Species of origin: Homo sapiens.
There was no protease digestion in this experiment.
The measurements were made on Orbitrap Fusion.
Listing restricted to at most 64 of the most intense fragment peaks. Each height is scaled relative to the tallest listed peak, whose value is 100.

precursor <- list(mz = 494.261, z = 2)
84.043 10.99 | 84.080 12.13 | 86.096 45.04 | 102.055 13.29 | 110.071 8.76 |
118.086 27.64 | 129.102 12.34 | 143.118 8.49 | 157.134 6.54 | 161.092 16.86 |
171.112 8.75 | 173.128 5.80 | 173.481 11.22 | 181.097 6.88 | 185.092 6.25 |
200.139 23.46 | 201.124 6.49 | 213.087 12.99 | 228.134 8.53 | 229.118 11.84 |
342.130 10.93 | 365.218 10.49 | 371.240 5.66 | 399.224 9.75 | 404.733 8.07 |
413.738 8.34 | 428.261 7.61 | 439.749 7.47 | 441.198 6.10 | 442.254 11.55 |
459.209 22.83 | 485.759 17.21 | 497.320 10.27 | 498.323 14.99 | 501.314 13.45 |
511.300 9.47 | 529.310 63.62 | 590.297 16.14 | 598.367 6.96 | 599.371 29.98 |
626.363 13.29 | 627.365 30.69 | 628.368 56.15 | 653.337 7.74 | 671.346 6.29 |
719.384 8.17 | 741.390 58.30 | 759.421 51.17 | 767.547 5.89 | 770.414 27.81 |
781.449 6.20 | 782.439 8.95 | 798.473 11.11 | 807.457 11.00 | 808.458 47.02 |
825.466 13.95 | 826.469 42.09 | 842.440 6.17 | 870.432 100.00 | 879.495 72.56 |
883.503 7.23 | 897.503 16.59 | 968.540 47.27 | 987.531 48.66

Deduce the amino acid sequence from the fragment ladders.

The precursor ion at m/z 494.261 carries charge 2+, so its neutral mass is 986.507 Da.

Reading the b ions from the N-terminus, with a proton (1.007) as the start:
b 371.240: +370.233 = an unresolved gap
b 428.261: +57.021 = G
b 529.310: +101.049 = T
b 626.363: +97.053 = P
b 741.390: +115.027 = D
b 870.432: +129.042 = E
(MH+ - H2O) less the final b ion: 99.07 = V

Putting the steps together: (370.233 Da)GTPDEV. This is not a full sequence.

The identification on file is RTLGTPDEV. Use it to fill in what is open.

The gap of 370.233 is RTL, calculated 370.233.
The peptide's calculated mass is 986.503 Da.

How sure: high, 99%
Fragment matches: {"immonium E-H2O": 84.043, "immonium L/I": 86.096, "immonium E": 102.055, "y1+": 118.086, "y2-H2O+": 229.118, "internal-PDE": 342.130, "b3+": 371.240, "b4+": 428.261, "y4-H2O+": 441.198, "y4+": 459.209, "a5+": 501.314, "b5-H2O+": 511.300, "b5+": 529.310, "a6+": 598.367, "b6+": 626.363, "b7+": 741.390, "a8+": 842.440, "b8+": 870.432}